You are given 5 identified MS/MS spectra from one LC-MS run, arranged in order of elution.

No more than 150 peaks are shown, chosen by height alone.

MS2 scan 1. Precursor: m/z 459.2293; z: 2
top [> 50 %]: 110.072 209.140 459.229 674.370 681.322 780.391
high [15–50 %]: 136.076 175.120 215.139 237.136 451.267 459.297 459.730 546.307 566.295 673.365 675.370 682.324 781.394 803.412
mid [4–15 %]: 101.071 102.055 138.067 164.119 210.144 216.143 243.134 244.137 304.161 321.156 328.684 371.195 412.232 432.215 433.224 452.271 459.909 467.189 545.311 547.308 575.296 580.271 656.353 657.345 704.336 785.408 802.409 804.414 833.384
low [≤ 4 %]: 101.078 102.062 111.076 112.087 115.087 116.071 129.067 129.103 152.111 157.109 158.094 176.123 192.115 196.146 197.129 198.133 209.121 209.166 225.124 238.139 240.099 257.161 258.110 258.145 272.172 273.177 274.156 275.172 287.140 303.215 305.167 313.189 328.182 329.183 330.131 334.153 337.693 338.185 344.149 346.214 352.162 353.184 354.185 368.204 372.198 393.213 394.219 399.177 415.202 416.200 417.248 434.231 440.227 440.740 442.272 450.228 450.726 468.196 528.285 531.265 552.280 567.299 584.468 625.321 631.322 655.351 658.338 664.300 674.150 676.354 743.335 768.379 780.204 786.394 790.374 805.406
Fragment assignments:
| m/z | ion |
|---|---|
| 175.120 | y1 |
| 338.185 | y2 |
| 451.267 | y3 |
| 566.295 | y4 |
| 681.322 | y5 |
| 780.391 | y6 |
| 237.136 | b2 |
| 352.162 | b3 |
| 467.189 | b4 |
| 580.271 | b5 |
| 743.335 | b6 |
| 157.109 | y1-18 |
| 158.094 | y1-17 |
| 321.156 | y2-17 |
| 664.300 | y5-17 |
| 334.153 | b3-18 |
| 209.140 | a2 |
| 552.280 | a5 |
| 459.229 | prec(2+) |
| 330.131 | int. VDD |
| 344.149 | int. DDI |
| 110.072 | imm H |
| 112.087 | imm R-17 |
| 136.076 | imm Y |
| 111.076 | imm H isotope |
| 176.123 | y1 isotope |
| 210.144 | a2 isotope |
| 238.139 | b2 isotope |
| 452.271 | y3 isotope |
| 459.730 | prec(2+) isotope |
| 468.196 | b4 isotope |
| 567.299 | y4 isotope |
| 682.324 | y5 isotope |
| 781.394 | y6 isotope |
Potential peptides: {"HVDDIYR": "firm"}
Chemical formula: C40H60N12O13 | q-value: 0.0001 | Order not shown by the fragments: none

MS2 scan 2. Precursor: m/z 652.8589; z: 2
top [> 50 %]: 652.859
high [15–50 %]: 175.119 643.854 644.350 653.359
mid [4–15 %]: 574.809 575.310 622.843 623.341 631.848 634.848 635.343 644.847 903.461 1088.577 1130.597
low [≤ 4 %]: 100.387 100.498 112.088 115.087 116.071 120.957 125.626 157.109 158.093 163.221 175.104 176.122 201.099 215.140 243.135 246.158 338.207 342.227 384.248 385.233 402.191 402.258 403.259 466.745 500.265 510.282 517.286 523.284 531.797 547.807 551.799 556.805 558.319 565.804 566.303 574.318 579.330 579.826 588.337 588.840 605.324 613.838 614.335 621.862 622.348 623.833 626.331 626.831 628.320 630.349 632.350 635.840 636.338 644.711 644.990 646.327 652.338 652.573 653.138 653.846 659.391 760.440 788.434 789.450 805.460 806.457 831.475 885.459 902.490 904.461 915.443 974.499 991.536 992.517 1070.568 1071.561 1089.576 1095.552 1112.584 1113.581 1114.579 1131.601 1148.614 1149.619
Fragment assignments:
| m/z | ion |
|---|---|
| 175.119 | y1 |
| 402.258 | y3 |
| 517.286 | y4 |
| 646.327 | y5 |
| 531.797 | y8(2+) |
| 588.337 | y9(2+) |
| 243.135 | b2 |
| 659.391 | b5 |
| 788.434 | b6 |
| 903.461 | b7 |
| 974.499 | b8 |
| 1130.597 | b9 |
| 565.804 | b9(2+) |
| 157.109 | y1-18 |
| 158.093 | y1-17 |
| 384.248 | y3-18 |
| 385.233 | y3-17 |
| 628.320 | y5-18 |
| 466.745 | y7-17(2+) |
| 523.284 | y8-17(2+) |
| 579.330 | y9-18(2+) |
| 338.207 | b3-18 |
| 885.459 | b7-18 |
| 1112.584 | b9-18 |
| 215.140 | a2 |
| 760.440 | a6 |
| 643.854 | prec-18(2+) |
| 652.859 | prec(2+) |
| 112.088 | imm R-17 |
| 176.122 | y1 isotope |
| 403.259 | y3 isotope |
| 566.303 | b9(2+) isotope |
| 588.840 | y9(2+) isotope |
| 644.350 | prec-18(2+) isotope |
| 644.847 | prec-18(2+) 2nd isotope |
| 653.359 | prec(2+) isotope |
| 904.461 | b7 isotope |
| 1113.581 | b9-18 isotope |
| 1114.579 | b9-18 2nd isotope |
| 1131.601 | b9 isotope |
Potential peptides: {"EIIFREDARR": "firm"}
Chemical formula: C56H93N19O17 | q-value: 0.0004 | Order not shown by the fragments: I3-R5

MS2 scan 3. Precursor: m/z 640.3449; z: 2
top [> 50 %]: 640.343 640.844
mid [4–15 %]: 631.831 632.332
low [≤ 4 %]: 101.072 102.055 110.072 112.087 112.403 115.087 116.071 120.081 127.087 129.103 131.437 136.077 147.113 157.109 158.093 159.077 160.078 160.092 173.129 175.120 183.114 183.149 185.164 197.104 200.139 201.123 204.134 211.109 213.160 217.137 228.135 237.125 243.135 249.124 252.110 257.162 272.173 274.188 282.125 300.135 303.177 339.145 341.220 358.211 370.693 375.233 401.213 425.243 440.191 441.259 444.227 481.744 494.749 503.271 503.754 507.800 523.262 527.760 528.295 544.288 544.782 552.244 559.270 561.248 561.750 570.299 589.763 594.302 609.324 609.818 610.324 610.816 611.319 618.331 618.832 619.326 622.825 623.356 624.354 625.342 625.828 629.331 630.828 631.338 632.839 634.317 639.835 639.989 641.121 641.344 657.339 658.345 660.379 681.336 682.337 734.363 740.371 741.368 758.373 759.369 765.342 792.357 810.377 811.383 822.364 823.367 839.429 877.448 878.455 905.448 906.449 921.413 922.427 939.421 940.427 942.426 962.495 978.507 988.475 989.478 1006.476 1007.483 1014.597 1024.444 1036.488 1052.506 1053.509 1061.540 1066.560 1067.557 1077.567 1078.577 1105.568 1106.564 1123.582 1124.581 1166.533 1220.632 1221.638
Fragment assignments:
| m/z | ion |
|---|---|
| 175.120 | y1 |
| 274.188 | y2 |
| 375.233 | y3 |
| 623.356 | y5 |
| 839.429 | y7 |
| 1066.560 | y10 |
| 1123.582 | y11 |
| 441.259 | b5 |
| 528.295 | b6 |
| 657.339 | b7 |
| 905.448 | b9 |
| 503.754 | b10(2+) |
| 1105.568 | b11 |
| 157.109 | y1-18 |
| 158.093 | y1-17 |
| 257.162 | y2-17 |
| 358.211 | y3-17 |
| 197.104 | b2-17 |
| 740.371 | b8-18 |
| 370.693 | b8-18(2+) |
| 444.227 | b9-18(2+) |
| 494.749 | b10-18(2+) |
| 544.288 | b11-18(2+) |
| 1077.567 | a11 |
| 631.338 | prec-18(2+) |
| 631.831 | prec-17(2+) |
| 640.343 | prec(2+) |
| 173.129 | int. LS-28 |
| 183.114 | int. LS-18 |
| 201.123 | int. LS |
| 228.135 | int. GGL |
| 249.124 | int. TF |
| 102.055 | imm E |
| 112.087 | imm R-17 |
| 120.081 | imm F |
| 624.354 | y5 isotope |
| 632.332 | prec-17(2+) isotope |
| 640.844 | prec(2+) isotope |
| 641.344 | prec(2+) 2nd isotope |
| 658.345 | b7 isotope |
| 741.368 | b8-18 isotope |
| 906.449 | b9 isotope |
| 1067.557 | y10 isotope |
| 1078.577 | a11 isotope |
| 1106.564 | b11 isotope |
| 1124.581 | y11 isotope |
Potential peptides: {"RGGGLSETFTVR": "firm"}
Chemical formula: C54H90N18O18 | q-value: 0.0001 | Order not shown by the fragments: G3-L5, T8-F9

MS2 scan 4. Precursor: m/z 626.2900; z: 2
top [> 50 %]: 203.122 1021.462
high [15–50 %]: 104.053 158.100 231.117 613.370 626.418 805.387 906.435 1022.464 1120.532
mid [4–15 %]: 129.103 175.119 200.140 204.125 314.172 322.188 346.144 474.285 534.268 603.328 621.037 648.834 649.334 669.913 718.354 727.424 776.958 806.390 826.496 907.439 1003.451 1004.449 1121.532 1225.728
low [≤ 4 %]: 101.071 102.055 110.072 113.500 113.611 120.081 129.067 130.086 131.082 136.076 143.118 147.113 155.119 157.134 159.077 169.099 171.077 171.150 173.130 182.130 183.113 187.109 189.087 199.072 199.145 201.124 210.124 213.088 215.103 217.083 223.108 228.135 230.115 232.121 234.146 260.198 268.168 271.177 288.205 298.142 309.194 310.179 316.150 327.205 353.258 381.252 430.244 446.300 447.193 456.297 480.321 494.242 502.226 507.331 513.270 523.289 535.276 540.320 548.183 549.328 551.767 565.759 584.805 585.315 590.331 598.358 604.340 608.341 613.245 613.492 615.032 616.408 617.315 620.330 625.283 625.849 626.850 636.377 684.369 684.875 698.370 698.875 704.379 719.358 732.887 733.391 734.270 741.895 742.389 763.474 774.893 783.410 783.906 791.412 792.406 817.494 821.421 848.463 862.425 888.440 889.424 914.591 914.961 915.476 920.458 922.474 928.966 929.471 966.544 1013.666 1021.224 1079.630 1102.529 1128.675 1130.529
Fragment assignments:
| m/z | ion |
|---|---|
| 175.119 | y1 |
| 288.205 | y2 |
| 474.285 | y3 |
| 603.328 | y4 |
| 718.354 | y5 |
| 805.387 | y6 |
| 906.435 | y7 |
| 1021.462 | y8 |
| 1120.532 | y9 |
| 231.117 | b2 |
| 346.144 | b3 |
| 447.193 | b4 |
| 271.177 | y2-17 |
| 585.315 | y4-18 |
| 1003.451 | y8-18 |
| 502.226 | y8-18(2+) |
| 1102.529 | y9-18 |
| 551.767 | y9-18(2+) |
| 203.122 | a2 |
| 171.077 | int. TS-18 |
| 187.109 | int. VD-28 |
| 189.087 | int. TS |
| 199.072 | int. DT-18 |
| 215.103 | int. VD |
| 217.083 | int. DT |
| 298.142 | int. VDT-18 |
| 316.150 | int. VDT |
| 102.055 | imm E |
| 104.053 | imm M |
| 204.125 | a2 isotope |
| 232.121 | b2 isotope |
| 719.358 | y5 isotope |
| 806.390 | y6 isotope |
| 907.439 | y7 isotope |
| 1004.449 | y8-18 isotope |
| 1022.464 | y8 isotope |
| 1121.532 | y9 isotope |
Potential peptides: {"MVDTSDEWIR": "firm"}
Chemical formula: C53H82N14O19S | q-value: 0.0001 | Order not shown by the fragments: none

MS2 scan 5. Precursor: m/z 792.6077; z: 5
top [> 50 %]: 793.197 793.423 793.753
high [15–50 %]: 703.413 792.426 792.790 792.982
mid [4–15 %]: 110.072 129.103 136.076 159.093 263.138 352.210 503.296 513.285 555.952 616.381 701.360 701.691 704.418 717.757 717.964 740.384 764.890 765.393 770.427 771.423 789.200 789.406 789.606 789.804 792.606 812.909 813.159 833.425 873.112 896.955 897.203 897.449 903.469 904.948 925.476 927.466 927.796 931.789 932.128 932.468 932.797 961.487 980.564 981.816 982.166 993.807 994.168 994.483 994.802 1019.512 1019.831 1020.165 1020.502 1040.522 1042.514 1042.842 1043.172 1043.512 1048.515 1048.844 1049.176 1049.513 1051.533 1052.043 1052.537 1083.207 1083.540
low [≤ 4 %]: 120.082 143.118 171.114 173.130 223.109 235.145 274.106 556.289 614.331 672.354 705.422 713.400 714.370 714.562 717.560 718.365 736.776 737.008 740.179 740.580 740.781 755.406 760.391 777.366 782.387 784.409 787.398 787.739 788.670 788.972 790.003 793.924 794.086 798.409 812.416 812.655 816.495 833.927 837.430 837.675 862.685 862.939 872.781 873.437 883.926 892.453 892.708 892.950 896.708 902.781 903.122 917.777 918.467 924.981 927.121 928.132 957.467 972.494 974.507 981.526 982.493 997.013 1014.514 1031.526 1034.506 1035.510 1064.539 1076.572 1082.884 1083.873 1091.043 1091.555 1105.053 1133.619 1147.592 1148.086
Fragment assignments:
| m/z | ion |
|---|---|
| 503.296 | y4 |
| 616.381 | y5 |
| 703.413 | y6 |
| 352.210 | y6(2+) |
| 235.145 | y6(3+) |
| 816.495 | y7 |
| 672.354 | y11(2+) |
| 764.890 | y13(2+) |
| 833.425 | y14(2+) |
| 555.952 | y14(3+) |
| 902.781 | y24(3+) |
| 931.789 | y25(3+) |
| 993.807 | y26(3+) |
| 1031.526 | y27(3+) |
| 1082.884 | y29(3+) |
| 717.560 | y32(5+) |
| 740.179 | y33(5+) |
| 263.138 | b2 |
| 513.285 | b4 |
| 614.331 | b5 |
| 713.400 | b6 |
| 770.427 | b7 |
| 980.564 | b9 |
| 1034.506 | b19(2+) |
| 1091.043 | b20(2+) |
| 1147.592 | b21(2+) |
| 765.393 | b21(3+) |
| 872.781 | b24(3+) |
| 927.121 | b25(3+) |
| 1019.512 | b27(3+) |
| 1048.515 | b28(3+) |
| 129.103 | y1-18 |
| 903.469 | b17-18(2+) |
| 961.487 | b18-17(2+) |
| 789.200 | prec-17(5+) |
| 792.606 | prec(5+) |
| 110.072 | imm H |
| 136.076 | imm Y |
| 159.093 | imm W |
| 556.289 | y14(3+) isotope |
| 704.418 | y6 isotope |
| 705.422 | y6 2nd isotope |
| 717.757 | y32(5+) isotope |
| 717.964 | y32(5+) 2nd isotope |
| 740.384 | y33(5+) isotope |
| 740.580 | y33(5+) 2nd isotope |
| 740.781 | y33(5+) 3rd isotope |
| 789.406 | prec-17(5+) isotope |
| 789.606 | prec-17(5+) 2nd isotope |
| 789.804 | prec-17(5+) 3rd isotope |
| 833.927 | y14(2+) isotope |
| 873.112 | b24(3+) isotope |
| 903.122 | y24(3+) isotope |
| 932.128 | y25(3+) isotope |
| 932.468 | y25(3+) 2nd isotope |
| 932.797 | y25(3+) 3rd isotope |
| 1048.844 | b28(3+) isotope |
| 1049.176 | b28(3+) 2nd isotope |
| 1049.513 | b28(3+) 3rd isotope |
| 1148.086 | b21(2+) isotope |
Potential peptides: {"YVIHTVGPIWSGGNRGEDELLHNAYYNSLSLAREK": "firm"}
Chemical formula: C177H268N50O54 | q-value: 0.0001 | Order not shown by the fragments: Y1-V2, G12-E19, N23-A24, Y26-N27, A32-K35

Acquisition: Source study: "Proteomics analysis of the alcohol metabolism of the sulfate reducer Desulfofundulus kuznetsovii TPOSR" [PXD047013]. The sample was sourced from Desulfofundulus sp. TPOSR. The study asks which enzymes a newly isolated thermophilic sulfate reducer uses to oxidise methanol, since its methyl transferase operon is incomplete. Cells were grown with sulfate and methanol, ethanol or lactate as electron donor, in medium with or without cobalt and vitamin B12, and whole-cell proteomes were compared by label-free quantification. Cell pellets sonicated in Tris-HCl, reduced (DTT), denatured (urea), alkylated (acrylamide), protein aggregation capture on magnetic beads, trypsin digestion, C8 cleanup; nanoLC C18 50 min gradient, Orbitrap Exploris 480 MS/MS, label-free quantification. Recorded for this sample: strain: TPOSR (DSM 110707); genome: GCF_011393055.1; material: cells; treatment: lactate (20 mM) as electron donor; time: mid-exponential phase. Enzyme used for proteolysis: trypsin. Acquisition: HCD on Orbitrap Exploris 480.